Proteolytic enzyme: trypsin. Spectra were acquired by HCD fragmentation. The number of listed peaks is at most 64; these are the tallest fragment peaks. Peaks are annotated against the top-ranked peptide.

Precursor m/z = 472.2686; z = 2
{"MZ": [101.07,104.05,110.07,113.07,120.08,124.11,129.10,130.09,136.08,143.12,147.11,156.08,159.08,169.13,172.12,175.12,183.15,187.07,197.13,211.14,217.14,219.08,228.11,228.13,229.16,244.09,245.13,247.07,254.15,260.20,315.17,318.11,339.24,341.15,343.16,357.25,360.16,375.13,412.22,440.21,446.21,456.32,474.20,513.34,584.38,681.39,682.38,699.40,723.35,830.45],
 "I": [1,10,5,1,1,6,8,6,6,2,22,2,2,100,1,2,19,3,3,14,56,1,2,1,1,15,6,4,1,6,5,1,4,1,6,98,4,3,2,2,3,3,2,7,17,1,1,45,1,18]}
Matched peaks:
- 147.11: y1
- 260.20: y2
- 357.25: y3
- 456.32: y4
- 513.34: y5
- 584.38: y6
- 699.40: y7
- 830.45: y8
- 245.13: b2
- 360.16: b3
- 129.10: y1-H2O
- 130.09: y1-NH3
- 339.24: y3-H2O
- 681.39: y7-H2O
- 682.38: y7-NH3
- 217.14: a2
- 159.08: internal DA-CO
- 169.13: internal VP-CO
- 183.15: internal PI-CO
- 187.07: internal DA
- 197.13: internal VP
- 211.14: internal PI
- 219.08: internal MD-CO
- 228.13: internal AGV
- 244.09: internal DAG
- 247.07: internal MD
- 254.15: internal GVP
- 318.11: internal MDA
- 343.16: internal DAGV
- 375.13: internal MDAG
- 104.05: M immonium
Peptide matches:
1. LMDAGVPIK 99%
Theoretical neutral mass: 942.5208 Da
Error: +1.9 ppm
Intensity explained: 91%
Backbone bonds with an ion: 8 of 8